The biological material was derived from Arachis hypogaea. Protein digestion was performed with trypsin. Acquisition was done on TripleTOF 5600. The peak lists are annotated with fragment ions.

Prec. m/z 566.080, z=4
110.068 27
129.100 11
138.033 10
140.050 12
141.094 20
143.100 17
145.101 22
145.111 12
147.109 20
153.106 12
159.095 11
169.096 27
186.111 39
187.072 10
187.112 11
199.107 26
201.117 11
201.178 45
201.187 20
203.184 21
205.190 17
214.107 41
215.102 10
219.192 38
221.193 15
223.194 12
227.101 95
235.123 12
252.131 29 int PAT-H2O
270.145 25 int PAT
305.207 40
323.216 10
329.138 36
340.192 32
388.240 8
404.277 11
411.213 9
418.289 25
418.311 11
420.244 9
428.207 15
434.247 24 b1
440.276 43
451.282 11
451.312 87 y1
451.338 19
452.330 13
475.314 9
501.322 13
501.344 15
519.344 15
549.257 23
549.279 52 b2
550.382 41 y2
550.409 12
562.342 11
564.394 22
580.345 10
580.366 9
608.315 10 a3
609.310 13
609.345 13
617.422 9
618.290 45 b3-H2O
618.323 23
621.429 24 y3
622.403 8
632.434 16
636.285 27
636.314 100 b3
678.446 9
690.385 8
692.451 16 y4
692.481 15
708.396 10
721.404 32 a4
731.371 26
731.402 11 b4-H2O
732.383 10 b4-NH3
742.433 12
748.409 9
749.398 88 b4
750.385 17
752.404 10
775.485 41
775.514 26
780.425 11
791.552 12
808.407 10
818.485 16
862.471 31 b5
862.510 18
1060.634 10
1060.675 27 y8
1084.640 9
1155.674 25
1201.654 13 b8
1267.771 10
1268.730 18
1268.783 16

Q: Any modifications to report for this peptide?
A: Yes, this peptide has an iTRAQ 8-plex tag on the N-terminus, deamidation on N2 and an iTRAQ 8-plex tag on K16.

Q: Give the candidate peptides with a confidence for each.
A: (itraq8)-EN(deam)SIIPEIPATVAAVK(itraq8) 0.99

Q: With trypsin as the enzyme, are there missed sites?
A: None present.